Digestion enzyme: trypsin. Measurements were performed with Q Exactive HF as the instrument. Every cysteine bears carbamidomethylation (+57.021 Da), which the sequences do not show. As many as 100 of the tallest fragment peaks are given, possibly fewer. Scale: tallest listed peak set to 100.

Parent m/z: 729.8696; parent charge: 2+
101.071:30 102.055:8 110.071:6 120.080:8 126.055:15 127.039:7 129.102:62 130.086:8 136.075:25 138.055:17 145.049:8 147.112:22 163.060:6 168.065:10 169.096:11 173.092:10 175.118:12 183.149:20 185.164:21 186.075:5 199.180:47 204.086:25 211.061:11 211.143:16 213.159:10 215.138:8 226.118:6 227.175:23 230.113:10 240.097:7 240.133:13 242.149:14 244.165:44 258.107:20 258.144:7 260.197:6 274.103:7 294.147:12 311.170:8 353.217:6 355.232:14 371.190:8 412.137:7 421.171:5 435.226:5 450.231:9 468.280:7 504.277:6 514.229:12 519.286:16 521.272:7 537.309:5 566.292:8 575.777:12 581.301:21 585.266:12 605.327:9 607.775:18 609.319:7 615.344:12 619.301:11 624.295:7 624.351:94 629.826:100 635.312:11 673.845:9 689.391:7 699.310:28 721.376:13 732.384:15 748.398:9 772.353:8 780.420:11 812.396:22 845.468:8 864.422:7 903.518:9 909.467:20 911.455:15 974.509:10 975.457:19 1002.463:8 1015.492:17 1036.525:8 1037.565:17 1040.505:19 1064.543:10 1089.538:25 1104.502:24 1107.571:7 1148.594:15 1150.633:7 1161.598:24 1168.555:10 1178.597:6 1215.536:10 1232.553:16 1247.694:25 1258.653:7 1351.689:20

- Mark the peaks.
  - y1 +K, 147.112
- y2 +M[Oxidation], 294.147
- y4 +GY, 514.229
- y5 +A, 585.266
- y6 +N, 699.310
- y7 +I, 812.396
- y8 +Y, 975.457
- y9 +E, 1104.502
- y10 +Q, 1232.553
- b2 +IL, 227.175
- b3 +Q, 355.232
- y1-H2O, 129.102
- y1-NH3, 130.086
- y4-CH4SO, 450.231
- y5-CH4SO, 521.272
- y6-CH4SO, 635.312
- y7-CH4SO, 748.398
- y8-CH4SO, 911.455
- y9-CH4SO, 1040.505
- y10-CH4SO, 1168.555
- y10-NH3, 1215.536
- y10-H2O^2, 607.775
- a2, 199.180
- LQE internal, 371.190
- QEY internal, 421.171
- immonium Q, 101.071
- immonium E, 102.055
- immonium Y, 136.075

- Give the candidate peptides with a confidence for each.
  ILQEYINAGYM[Oxidation]K
Confidence: confident
Not ruled out: none close
Probable co-eluting peptide: LVPLKETISGFQK [z=2] - b2 213.159, y5 566.292, y7 780.420, y8 909.467, y11 1247.694